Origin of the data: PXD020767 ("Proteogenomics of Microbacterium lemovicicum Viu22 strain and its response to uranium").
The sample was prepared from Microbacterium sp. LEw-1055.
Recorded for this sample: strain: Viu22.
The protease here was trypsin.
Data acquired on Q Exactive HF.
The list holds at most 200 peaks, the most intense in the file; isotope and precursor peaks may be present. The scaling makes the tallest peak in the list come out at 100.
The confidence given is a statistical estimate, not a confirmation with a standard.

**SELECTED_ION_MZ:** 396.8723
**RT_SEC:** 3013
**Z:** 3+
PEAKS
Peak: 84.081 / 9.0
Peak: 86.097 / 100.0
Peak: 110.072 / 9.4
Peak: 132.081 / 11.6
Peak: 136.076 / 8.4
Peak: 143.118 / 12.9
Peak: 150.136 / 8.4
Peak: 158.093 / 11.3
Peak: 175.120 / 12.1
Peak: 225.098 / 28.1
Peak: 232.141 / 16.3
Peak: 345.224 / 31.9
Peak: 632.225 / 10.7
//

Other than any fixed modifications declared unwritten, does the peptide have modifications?
No, there is none to report.

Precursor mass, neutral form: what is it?
1187.595 Da. Working: subtract the proton mass 1.00728 from the m/z, then multiply by 3.

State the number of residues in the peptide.
10 residues long.

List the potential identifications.
SHYEDVLIGR (high)

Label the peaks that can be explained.
86.10,Imm-L/I
110.07,Imm-H
136.08,Imm-Y
158.09,y1-NH3
175.12,y1
225.10,b2
232.14,y2
345.22,y3
632.23,b5

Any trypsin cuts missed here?
None were missed.

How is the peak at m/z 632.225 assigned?
Ion b5 is the peak at m/z 632.225: the first 5 residues (SHYED), charge 1+.

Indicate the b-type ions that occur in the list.
b2 and b5.